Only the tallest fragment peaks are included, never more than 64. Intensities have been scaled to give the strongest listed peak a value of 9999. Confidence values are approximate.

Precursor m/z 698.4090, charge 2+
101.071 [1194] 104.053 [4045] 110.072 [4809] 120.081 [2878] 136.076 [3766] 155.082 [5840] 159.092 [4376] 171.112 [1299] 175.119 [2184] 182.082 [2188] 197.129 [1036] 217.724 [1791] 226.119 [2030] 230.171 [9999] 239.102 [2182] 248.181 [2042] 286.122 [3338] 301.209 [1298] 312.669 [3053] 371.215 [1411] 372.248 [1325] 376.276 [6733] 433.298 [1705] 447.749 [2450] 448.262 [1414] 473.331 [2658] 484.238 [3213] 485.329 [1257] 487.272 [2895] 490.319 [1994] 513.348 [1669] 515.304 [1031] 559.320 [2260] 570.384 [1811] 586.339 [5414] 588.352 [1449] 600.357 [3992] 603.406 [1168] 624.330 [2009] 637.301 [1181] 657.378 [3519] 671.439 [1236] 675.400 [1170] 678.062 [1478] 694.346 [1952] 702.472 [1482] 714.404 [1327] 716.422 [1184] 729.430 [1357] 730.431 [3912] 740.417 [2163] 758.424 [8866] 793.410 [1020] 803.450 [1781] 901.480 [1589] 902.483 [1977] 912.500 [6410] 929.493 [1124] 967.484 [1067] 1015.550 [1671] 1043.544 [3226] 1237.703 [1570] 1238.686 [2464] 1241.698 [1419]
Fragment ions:
104.05 → imm. M
120.08 → imm. F
230.17 → whole tag
376.28 → y1
433.30 → y2
490.32 → y3
603.41 → y4
694.35 → b4
702.47 → y5
793.41 → b5
Top hit: (tmt)-FAMDVIGGK(tmt)
Confidence: fairly high
Modified residues: a TMT 6/10/11-plex tag on the N-terminus and a TMT 6/10/11-plex tag on K9
Formula: C58[13C]8H108N12[15N]2O16S
Theoretical neutral mass: 1394.7998 Da
Precursor error: +2.6 ppm
Share of listed intensity explained: 20%
Order not fixed by the main ion series: F1-D4

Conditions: The material is from Rattus norvegicus. The study asks how gonadotropin-releasing hormone (GnRH) stimulation changes protein abundance and protein phosphorylation in the rat adenohypophysis, in relation to FSH synthesis and secretion. Male rats received a GnRH analog (gonadorelin) or served as negative controls, three pooled replicates per group. Samples were TMT-labelled, combined, fractionated by high-pH HPLC and analysed for the proteome and an IMAC-enriched phosphoproteome. Recorded for this sample: material: adenohypophysis; multiplexed conditions: negative control and GnRH (gonadorelin) treated. The protease here was trypsin. Mass spectrometer Q Exactive HF, fragmentation HCD.